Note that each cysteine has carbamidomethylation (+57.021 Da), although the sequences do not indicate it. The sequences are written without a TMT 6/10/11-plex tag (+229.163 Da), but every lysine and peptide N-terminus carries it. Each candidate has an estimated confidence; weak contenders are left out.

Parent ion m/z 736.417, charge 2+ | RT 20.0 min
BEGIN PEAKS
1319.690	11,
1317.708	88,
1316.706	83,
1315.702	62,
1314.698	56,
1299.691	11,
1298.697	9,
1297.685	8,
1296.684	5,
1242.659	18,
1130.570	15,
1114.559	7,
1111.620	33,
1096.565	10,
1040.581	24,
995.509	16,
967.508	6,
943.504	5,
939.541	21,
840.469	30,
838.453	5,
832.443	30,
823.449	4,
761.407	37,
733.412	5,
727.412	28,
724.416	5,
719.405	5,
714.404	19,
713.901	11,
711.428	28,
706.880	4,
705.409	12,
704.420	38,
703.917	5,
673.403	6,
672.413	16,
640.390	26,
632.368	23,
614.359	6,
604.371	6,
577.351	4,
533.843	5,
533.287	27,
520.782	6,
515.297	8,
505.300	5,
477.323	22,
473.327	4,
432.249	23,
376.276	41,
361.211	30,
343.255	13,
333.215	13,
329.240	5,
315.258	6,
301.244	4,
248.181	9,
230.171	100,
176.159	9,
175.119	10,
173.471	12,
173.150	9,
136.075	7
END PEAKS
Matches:
1. MATVEAYTK [confident, 99%]
Modified residues: only the fixed ones
Elemental formula: C60[13C]8H112N12[15N]2O19S
Monoisotopic mass: 1470.8158 Da
Bond coverage: 8 of 8
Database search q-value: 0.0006
Neutral mass: 1470.819 Da
Stretches of unproven order: none
Fragment annotation:
136.075	Y immonium
230.171	cleaved tag
333.215	a1
361.211	b1
376.276	y1
432.249	b2
477.323	y2
505.300	a3
604.371	a4
614.359	b4-18
632.368	b4
640.390	y3
711.428	y4
727.412	prec-18^2+
733.412	a5
761.407	b5
823.449	y5-17
832.443	b6
840.469	y5
939.541	y6
967.508	a7
995.509	b7
1040.581	y7
1096.565	b8
1111.620	y8

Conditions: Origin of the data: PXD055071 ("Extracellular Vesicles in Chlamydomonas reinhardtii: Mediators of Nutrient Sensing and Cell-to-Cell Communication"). Sample source (organism): Chlamydomonas reinhardtii. Digestion was done with trypsin. Instrument = Orbitrap Fusion; fragmentation = HCD.